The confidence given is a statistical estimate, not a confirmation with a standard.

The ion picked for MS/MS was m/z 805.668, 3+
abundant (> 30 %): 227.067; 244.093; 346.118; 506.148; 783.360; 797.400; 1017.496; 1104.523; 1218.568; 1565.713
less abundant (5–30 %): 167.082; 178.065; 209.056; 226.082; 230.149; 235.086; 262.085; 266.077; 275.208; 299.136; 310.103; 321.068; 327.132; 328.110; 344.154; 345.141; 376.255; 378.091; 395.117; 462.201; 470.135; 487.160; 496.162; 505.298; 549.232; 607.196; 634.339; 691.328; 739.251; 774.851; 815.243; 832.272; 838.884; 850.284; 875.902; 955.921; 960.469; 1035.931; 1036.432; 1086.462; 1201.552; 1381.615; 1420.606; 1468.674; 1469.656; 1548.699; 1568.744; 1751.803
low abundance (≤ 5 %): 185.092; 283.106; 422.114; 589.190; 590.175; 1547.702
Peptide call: DQTC(cam)C(cam)GQPSYNSGYYEETKK (0.99)
Molecular formula: C100H147N27O39S2
Calculated monoisotopic mass: 2413.9791 Da
Cleavages seen: 16 of 19
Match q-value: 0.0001
Measured neutral mass: 2413.982 Da
Stretches of unproven order: D1-Q2, G6-Q7
Peak identities:
mz,ion
167.082,int(PS-H2O)
185.092,int(PS)
226.082,b2-H2O+
227.067,b2-NH3+
230.149,int(TK)
244.093,b2+
262.085,int(TC(cam))
275.208,y2+
321.068,int(C(cam)C(cam))
327.132,b3-H2O+
328.110,b3-NH3+
345.141,b3+
346.118,int(C(cam)GQ)
376.255,y3+
378.091,int(C(cam)C(cam)G)
422.114,int(TC(cam)C(cam))
462.201,int(PSYN)
487.160,b4-H2O+
505.298,y4+
506.148,int(C(cam)C(cam)GQ)
549.232,int(PSYNS)
634.339,y5+
774.851,y13-NH3++
783.360,y13++
797.400,y6+
832.272,b7-H2O+
838.884,y14-NH3++
850.284,b7+
875.902,y15++
955.921,y16++
960.469,y7+
1017.496,y8+
1035.931,y17++
1086.462,y18++
1104.523,y9+
1201.552,y10-NH3+
1218.568,y10+
1381.615,y11+
1468.674,y12+
1547.702,y13-H2O+
1548.699,y13-NH3+
1565.713,y13+

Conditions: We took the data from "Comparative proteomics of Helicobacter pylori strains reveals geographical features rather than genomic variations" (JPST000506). Sample conditions: organism: Helicobacter pylori. Proteolysis: trypsin.